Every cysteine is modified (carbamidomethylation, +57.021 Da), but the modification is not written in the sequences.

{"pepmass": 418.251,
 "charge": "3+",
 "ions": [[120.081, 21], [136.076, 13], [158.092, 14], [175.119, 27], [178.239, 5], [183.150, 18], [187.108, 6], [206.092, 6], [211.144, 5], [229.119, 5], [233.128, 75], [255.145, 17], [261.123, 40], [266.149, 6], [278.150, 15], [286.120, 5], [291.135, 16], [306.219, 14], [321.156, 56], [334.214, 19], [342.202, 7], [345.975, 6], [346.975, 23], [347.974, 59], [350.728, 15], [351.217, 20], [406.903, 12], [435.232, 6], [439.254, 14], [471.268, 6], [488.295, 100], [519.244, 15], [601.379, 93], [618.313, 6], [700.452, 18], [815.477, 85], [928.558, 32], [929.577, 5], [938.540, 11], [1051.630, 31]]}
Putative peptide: NPILDVLANKR [0.99]
Modified residues: none; Elemental formula: C55H97N17O16; Monoisotopic mass: 1251.7299 Da; Bond coverage: 6 of 10; Neutral mass: 1251.731 Da
Explained peaks: 158.092 y1-NH3, 175.119 y1, 183.150 PI-CO internal, 211.144 PI internal, 229.119 LD internal, 342.202 ILD internal, 350.728 y6^2, 439.254 PILD internal, 471.268 y4-NH3, 488.295 y4, 601.379 y5, 700.452 y6, 815.477 y7, 928.558 y8

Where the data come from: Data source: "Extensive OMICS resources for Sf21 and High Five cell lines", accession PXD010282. Organisms in this study: Spodoptera frugiperda and Trichoplusia ni. Sample conditions: strain: High Five; material: cells; extract: tryptic peptides, high pH reversed-phase prefractionated; method: MaxQuant Andromeda peak list, HCD FTMS. The digest was prepared with trypsin. Note that fragments of known charge are reported as if singly charged.